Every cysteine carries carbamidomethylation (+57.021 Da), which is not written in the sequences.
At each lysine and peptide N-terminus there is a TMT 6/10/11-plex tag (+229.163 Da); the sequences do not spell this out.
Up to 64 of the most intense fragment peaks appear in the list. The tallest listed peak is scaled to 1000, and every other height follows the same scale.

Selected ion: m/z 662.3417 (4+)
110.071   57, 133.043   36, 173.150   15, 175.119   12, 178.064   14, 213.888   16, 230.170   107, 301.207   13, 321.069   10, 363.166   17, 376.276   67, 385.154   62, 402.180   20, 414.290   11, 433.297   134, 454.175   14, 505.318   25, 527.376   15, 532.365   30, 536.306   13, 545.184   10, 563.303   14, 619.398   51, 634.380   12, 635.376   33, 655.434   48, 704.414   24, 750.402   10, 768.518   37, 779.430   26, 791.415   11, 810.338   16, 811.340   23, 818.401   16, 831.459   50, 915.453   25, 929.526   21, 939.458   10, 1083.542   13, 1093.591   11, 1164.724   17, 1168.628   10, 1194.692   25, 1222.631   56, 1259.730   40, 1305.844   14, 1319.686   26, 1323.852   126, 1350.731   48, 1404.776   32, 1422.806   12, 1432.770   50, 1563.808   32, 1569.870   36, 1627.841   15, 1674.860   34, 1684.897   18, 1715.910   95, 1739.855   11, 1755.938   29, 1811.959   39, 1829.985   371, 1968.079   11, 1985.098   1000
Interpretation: CSVCKEPIMPAPGQEETVR (good)
Mods: only the fixed ones | Molecular formula: C106[13C]8H190N28[15N]2O35S3 | Calculated monoisotopic mass: 2645.3381 Da | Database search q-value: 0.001 | Protein match: Lipoma-preferred partner (LPP, Q93052) | Position in protein: 536-554
Explained peaks: 133.043 C(cam) immonium; 175.119 y1; 230.170 whole tag; 818.401 y7; 915.453 y8; 1083.542 y10; 1093.591 b5; 1222.631 b6; 1319.686 b7; 1404.776 a8; 1432.770 b8; 1563.808 b9

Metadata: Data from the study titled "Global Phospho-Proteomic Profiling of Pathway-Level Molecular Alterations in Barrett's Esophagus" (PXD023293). Taxonomy: Homo sapiens. Sample details: material: esophageal biopsy; multiplexed: Barrett's esophagus, paired adjacent normal and non-Barrett's control biopsies. Protein cleavage by trypsin. Analysis was carried out on Q Exactive HF-X. Charge deconvolution was applied to those fragments whose charge was readable.